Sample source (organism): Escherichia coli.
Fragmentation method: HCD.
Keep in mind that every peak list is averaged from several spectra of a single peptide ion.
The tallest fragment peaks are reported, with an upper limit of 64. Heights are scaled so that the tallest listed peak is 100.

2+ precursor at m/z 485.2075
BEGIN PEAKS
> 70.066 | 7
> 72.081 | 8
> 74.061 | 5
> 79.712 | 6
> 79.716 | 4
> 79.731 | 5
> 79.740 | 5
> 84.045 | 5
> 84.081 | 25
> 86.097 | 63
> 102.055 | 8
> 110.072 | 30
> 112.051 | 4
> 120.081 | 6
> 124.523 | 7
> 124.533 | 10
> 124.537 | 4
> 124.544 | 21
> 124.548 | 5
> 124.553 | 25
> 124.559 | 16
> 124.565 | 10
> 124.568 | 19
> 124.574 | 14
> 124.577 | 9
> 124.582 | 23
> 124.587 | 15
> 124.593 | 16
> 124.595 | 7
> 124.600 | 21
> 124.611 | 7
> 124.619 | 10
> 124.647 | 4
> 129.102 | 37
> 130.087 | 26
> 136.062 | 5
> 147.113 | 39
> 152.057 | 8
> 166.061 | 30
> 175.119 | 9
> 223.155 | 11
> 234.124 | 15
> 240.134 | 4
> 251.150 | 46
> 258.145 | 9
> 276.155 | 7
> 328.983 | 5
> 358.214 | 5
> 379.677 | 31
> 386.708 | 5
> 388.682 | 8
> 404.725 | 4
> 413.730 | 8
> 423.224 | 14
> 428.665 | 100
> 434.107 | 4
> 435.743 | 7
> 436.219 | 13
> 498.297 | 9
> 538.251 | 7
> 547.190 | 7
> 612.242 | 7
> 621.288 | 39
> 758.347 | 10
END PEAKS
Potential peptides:
#1 IH(+79.97)TDFEK: 0.99
Calculated monoisotopic mass: 968.4005 Da | Residues whose order the peaks leave open: H2-T3
Ion assignments: 147.113 -> y1, 276.155 -> y2, 423.224 -> y3, 538.251 -> y4, 428.665 -> y6++, 547.190 -> b4, 129.102 -> y1-H2O, 130.087 -> y1-NH3, 258.145 -> y2-H2O, 621.288 -> y5-H2O, 436.219 -> precursor-H3PO4++, 434.107 -> H(+79.97)TD internal, 74.061 -> imm(T), 84.045 -> imm(E-H2O), 84.081 -> imm(K-NH3), 86.097 -> imm(L/I), 102.055 -> imm(E), 110.072 -> imm(H), 120.081 -> imm(F)